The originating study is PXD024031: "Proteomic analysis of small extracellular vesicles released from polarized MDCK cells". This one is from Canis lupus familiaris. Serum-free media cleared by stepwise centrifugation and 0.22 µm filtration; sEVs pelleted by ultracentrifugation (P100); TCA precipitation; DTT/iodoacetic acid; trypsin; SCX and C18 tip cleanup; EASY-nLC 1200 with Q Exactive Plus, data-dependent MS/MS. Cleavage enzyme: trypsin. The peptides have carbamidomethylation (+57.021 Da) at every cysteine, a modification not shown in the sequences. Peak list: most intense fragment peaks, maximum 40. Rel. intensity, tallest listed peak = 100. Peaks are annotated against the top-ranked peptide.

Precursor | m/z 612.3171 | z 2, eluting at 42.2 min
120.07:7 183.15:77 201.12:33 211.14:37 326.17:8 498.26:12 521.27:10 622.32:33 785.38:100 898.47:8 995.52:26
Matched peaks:
521.27	y5
622.32	y6 +T
785.38	y7 +Y
898.47	y8 +I
995.52	y9 +P
498.26	y9²⁺
326.17	b3 +DLP
201.12	a2
183.15	int LP-CO
211.14	int LP
Peptide: DLPIYTTSASR
Estimated probability: 99%
Monoisotopic mass: 1222.6194 Da
Precursor mass error: +0.2 ppm
Matched intensity: 98%
Backbone bonds with an ion: 5 of 10
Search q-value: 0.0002
Protein: Palmitoyltransferase (ZDHHC20, A0A8C0TL14)
Location: 344-354
Taxon: Canis lupus
Stretches of unproven order: D1-L2, T7-R11